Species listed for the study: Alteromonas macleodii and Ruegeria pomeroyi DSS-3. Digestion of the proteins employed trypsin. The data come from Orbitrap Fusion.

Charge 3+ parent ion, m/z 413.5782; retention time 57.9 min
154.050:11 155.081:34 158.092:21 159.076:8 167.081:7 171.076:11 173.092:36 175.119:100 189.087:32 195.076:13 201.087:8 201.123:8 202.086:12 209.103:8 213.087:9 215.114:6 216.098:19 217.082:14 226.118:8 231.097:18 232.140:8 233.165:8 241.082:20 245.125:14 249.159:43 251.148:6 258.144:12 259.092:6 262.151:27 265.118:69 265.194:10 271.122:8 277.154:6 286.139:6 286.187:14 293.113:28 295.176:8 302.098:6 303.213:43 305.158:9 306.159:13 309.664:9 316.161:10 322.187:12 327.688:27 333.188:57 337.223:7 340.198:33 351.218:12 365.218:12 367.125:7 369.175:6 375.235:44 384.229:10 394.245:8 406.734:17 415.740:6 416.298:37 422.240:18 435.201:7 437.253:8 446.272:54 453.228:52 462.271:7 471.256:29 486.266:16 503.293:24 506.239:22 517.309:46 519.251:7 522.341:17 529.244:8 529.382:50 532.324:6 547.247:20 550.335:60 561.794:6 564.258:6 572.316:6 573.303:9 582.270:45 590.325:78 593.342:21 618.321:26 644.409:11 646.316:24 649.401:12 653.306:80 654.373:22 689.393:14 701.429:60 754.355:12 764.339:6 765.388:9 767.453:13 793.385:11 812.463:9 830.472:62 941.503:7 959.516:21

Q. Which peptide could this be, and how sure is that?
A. KGPGPLVSQLSR
Estimated probability: 99%
Runners-up: -

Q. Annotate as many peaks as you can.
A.
158.092	y(1)-NH3
175.119	y(1)
245.125	y(2)-NH3
262.151	y(2)
322.187	b(4)-H2O
340.198	b(4)
365.218	internal PGPL
375.235	y(3)
437.253	b(5)
486.266	y(4)-NH3
503.293	y(4)
522.341	a(6)
532.324	b(6)-H2O
550.335	b(6)
572.316	y(5)-H2O
573.303	y(5)-NH3
590.325	y(5)
649.401	b(7)
689.393	y(6)
Probable co-eluting peptide: IYEEGDLIKR (3+), giving b(2) 277.154, y(2) 303.213, y(3) 416.298, y(4) 529.382, y(5) 644.409, y(6) 701.429, y(7) 830.472, y(8) 959.516